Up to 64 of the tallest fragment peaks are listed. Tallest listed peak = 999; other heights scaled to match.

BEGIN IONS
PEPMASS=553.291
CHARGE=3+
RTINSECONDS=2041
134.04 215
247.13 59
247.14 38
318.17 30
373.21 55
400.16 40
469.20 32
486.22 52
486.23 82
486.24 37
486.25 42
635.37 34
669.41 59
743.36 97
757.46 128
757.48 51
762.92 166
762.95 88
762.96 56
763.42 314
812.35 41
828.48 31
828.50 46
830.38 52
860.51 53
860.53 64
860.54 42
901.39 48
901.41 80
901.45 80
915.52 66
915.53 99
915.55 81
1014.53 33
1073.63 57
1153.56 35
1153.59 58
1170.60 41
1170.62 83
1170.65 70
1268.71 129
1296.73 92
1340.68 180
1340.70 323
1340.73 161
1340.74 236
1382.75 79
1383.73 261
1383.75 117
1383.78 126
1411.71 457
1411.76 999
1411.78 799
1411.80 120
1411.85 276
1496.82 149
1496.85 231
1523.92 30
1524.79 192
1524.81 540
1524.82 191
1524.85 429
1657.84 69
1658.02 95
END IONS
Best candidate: DVRDWASAIRVAALD
Probability: 99%
Modifications: none
Monoisotopic mass: 1656.8584 Da
Bond coverage: 8 of 14
Precursor neutral mass: 1656.851 Da
Order not shown by the fragments: D1-D4, W5-A6, I9-R10, V11-A12
Identified fragments: 134.04 is y1 | 247.13 is y2 | 318.17 is y3 | 469.20 is b4-NH3 | 486.23 is b4 | 743.36 is b6 | 757.46 is y7 | 762.92 is b14++ | 763.42 is y14-NH3++ | 828.50 is y8 | 830.38 is b7 | 901.41 is b8 | 915.52 is y9 | 1153.59 is b10-NH3 | 1170.60 is b10 | 1340.70 is b12 | 1383.75 is a13 | 1411.76 is b13 | 1524.82 is b14

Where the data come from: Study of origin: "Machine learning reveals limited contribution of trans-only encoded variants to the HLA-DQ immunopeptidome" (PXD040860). Species: Homo sapiens. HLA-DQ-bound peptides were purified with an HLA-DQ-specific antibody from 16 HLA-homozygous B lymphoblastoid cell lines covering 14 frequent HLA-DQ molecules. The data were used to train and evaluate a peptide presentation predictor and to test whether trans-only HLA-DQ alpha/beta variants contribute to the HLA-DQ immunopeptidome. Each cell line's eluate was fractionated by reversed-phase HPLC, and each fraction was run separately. Recorded for this sample: run type: fraction series; strain: IHW09090; material: HLA-homozygous B lymphoblastoid cells; medium: RPMI with 15% fetal bovine serum and sodium pyruvate; extract: HLA-DQ-bound peptides (SPVL3 antibody affinity eluate); fraction: RP-HPLC fraction 24. Note that the peptides were measured with no protease digestion. MS used: TripleTOF 5600.